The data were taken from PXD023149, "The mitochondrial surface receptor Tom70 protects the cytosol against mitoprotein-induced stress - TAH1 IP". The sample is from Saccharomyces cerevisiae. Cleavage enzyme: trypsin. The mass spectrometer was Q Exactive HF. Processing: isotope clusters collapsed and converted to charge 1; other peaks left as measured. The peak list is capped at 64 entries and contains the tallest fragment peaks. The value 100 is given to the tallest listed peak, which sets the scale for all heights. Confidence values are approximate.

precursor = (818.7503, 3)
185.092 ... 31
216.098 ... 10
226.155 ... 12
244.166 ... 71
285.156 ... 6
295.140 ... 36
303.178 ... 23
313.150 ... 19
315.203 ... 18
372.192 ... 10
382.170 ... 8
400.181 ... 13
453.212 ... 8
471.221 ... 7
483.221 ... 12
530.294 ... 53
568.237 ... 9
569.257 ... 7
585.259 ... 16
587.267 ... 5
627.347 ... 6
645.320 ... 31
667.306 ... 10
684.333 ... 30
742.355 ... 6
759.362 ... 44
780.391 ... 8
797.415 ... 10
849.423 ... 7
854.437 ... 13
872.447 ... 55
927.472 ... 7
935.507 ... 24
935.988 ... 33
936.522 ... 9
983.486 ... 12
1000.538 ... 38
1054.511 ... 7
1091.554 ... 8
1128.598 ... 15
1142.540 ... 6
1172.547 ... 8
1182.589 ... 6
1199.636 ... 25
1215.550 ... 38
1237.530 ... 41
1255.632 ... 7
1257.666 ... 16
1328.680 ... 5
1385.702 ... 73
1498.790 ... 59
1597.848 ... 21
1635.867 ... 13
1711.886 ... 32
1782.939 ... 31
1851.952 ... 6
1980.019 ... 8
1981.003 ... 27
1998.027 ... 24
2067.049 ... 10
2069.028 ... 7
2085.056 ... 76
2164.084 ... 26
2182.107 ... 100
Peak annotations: no ion series assigned
Best candidate: not identified
Observed mass: 2453.229 Da